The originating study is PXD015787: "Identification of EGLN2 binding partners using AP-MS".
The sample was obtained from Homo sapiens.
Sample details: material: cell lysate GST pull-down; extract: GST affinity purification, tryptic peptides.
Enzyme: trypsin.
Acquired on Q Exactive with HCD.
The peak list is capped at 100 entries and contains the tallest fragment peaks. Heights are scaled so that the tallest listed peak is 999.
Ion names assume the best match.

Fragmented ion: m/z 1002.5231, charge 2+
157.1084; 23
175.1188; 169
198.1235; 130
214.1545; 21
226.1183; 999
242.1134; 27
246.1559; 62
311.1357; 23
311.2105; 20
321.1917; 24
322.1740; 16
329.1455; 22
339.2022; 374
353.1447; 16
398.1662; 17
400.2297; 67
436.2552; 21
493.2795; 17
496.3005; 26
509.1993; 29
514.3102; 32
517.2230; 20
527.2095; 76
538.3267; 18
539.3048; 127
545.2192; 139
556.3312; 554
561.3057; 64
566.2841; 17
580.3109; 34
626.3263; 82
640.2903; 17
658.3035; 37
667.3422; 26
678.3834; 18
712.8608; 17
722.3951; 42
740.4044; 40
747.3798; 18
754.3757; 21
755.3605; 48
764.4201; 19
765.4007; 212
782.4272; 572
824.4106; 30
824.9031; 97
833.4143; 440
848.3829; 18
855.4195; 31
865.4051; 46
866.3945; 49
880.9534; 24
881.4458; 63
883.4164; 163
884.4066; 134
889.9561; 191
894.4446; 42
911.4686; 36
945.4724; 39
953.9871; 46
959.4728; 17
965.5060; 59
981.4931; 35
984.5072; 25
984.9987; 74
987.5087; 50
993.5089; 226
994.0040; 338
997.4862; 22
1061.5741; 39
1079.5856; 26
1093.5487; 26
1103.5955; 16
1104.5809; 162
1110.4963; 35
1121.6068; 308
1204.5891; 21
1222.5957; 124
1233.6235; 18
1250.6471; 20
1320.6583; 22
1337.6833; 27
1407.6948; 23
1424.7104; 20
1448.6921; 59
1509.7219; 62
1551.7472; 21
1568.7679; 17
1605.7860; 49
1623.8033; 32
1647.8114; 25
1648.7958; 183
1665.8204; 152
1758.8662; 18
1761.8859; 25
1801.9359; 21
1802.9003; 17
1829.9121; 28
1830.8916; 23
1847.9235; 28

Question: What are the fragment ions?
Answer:
226.12 b2
782.43 y7
556.33 y5
833.41 y16(2+)
339.20 b3
994.00 precursor-NH3(2+)
1121.61 y10
993.51 precursor-H2O(2+)
765.40 y7-NH3
889.96 y17(2+)
1648.80 y16-NH3
175.12 y1
883.42 b9
1104.58 y10-NH3
1665.82 y16
545.22 internal-PGSSSE
198.12 a2
539.30 y5-NH3
1222.60 b12
824.90 y16-NH3(2+)
561.31 y10(2+)
881.45 y17-NH3(2+)
246.16 y2
1448.69 b14
866.39 b9-NH3
953.99 y18(2+)
865.41 b9-H2O
894.44 y8-NH3
945.47 y18-NH3(2+)
911.47 y8
580.31 b6
855.42 a9
824.41 y16-H2O(2+)
1829.91 b18
1337.68 y12
242.11 internal-PGS
1093.55 b11
667.34 b7
1761.89 y17-NH3
1647.81 y16-H2O
321.19 b3-H2O
880.95 y17-H2O(2+)
157.11 y1-H2O
1407.69 y13-NH3
1320.66 y12-NH3
329.15 internal-PGSS
436.26 b4
1551.75 y15-NH3
1204.59 b12-H2O
754.38 b8
1424.71 y13
1250.65 y11
311.21 a3
764.42 y7-H2O
1758.87 b17
1233.62 y11-NH3
1568.77 y15
493.28 b5
712.86 y13(2+)
566.28 internal-PLEPE
1103.60 y10-H2O
322.17 b3-NH3

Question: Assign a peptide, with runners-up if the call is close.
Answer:
1) PQLPGSSSEPLEPEPGRAR, probability 90%